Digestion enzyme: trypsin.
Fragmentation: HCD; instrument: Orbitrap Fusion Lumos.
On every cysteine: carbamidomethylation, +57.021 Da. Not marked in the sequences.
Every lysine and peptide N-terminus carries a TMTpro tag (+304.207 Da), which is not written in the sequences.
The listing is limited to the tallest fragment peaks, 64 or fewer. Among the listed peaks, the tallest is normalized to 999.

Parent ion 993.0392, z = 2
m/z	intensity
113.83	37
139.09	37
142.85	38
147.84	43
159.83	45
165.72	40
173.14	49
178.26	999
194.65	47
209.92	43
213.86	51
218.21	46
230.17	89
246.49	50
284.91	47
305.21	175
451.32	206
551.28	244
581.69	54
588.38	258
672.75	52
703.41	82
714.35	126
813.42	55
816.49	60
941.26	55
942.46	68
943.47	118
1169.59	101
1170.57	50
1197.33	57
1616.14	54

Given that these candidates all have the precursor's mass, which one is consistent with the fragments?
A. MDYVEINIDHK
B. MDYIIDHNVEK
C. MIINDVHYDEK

Option A: MDYVEINIDHK.

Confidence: 99%
Labelled peaks: tag ion = 305.21, y1 = 451.32, b2 = 551.28, y2 = 588.38, y3 = 703.41, b3 = 714.35, b4 = 813.42, y4 = 816.49, b5 = 942.46, b7 = 1169.59